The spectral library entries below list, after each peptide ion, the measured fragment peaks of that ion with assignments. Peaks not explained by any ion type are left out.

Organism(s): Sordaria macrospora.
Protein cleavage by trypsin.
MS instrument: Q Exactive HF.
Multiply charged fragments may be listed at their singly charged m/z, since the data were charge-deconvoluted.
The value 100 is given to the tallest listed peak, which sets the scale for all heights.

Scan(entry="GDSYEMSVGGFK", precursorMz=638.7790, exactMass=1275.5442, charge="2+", mzs=[104.053, 120.081, 129.102, 130.087, 136.076, 145.062, 147.113, 173.056, 223.109, 251.104, 294.180, 408.225, 507.295, 594.322, 725.363, 854.402, 855.412], intensities=[35, 30, 59, 24, 100, 10, 32, 13, 58, 10, 10, 35, 8, 13, 36, 11, 12], ion=["Imm-M", "Imm-F", "y1-H2O", "y1-NH3", "Imm-Y", "a2", "y1", "b2", "int(SY-CO)", "int(SY)", "y2", "y4", "y5", "y6", "y7", "y8", "y8 iso1"])
How sure: 0.99